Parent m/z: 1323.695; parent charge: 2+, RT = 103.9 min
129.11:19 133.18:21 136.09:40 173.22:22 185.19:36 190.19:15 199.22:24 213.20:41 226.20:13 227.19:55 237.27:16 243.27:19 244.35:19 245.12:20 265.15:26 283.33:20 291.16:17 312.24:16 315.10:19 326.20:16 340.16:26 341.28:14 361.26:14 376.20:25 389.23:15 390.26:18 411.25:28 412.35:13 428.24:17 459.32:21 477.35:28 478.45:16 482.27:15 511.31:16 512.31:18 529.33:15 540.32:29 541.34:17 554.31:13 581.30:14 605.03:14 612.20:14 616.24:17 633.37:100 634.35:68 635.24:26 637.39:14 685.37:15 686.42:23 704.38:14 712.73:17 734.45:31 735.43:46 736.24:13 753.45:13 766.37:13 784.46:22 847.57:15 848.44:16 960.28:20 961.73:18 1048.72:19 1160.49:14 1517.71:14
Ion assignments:
y3 +QNK 389.23
y5 +PF 633.37
y6 +T 734.45
y7 +L 847.57
b2 +VL 213.20
b3 +Y 376.20
b4 +T 477.35
y1-H2O 129.11
y2-H2O 243.27
y5-NH3 616.24
b4-H2O 459.32
b6-H2O 685.37
a2 185.19
immonium Y 136.09
Assignment: VLYTPEIAENPQMLSLLTPFQNK, probability 90%
Modifications: none | Formula: C121H192N28O36S | Calculated monoisotopic mass: 2645.3775 Da | Intensity explained: 30% | Order not fixed by the main ion series: V1-L2, P5-L16, P19-F20, Q21-K23

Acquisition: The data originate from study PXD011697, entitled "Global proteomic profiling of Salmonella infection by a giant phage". The material is from Salmonella phage SPN3US. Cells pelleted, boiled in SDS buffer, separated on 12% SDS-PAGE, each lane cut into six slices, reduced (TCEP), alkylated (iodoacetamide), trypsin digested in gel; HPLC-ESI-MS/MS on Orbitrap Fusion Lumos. The sample: material: cells; medium: M9CA medium with glucose. Peptides were produced with trypsin as the protease. Analysis was carried out on Orbitrap Fusion Lumos. Low-resolution MS/MS; allow 0.5 m/z on fragment masses.